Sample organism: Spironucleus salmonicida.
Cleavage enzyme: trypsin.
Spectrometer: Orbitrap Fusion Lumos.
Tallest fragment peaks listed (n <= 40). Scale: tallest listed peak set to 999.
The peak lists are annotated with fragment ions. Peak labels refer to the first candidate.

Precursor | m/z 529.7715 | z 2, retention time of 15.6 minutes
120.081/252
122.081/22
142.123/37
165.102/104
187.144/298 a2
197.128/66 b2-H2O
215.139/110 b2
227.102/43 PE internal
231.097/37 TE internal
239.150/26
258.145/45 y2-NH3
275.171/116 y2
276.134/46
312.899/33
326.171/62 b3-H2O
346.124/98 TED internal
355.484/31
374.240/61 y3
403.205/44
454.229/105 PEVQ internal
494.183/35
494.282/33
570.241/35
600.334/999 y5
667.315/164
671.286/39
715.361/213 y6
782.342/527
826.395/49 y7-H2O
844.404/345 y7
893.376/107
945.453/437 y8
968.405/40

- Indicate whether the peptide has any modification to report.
  Negative.

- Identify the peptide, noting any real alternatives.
  1) ITEDPEVQK, probability 0.99

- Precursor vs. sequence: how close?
  m/z (calc) = 529.7719; error = -0.7 ppm.

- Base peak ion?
  That's y5 at m/z 600.334, in other words the last 5 residues (PEVQK), charge 1+.

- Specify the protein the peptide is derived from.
  mitogen-activated protein kinase kinase (SS50377_15019, V6LK51), residues 90 to 98.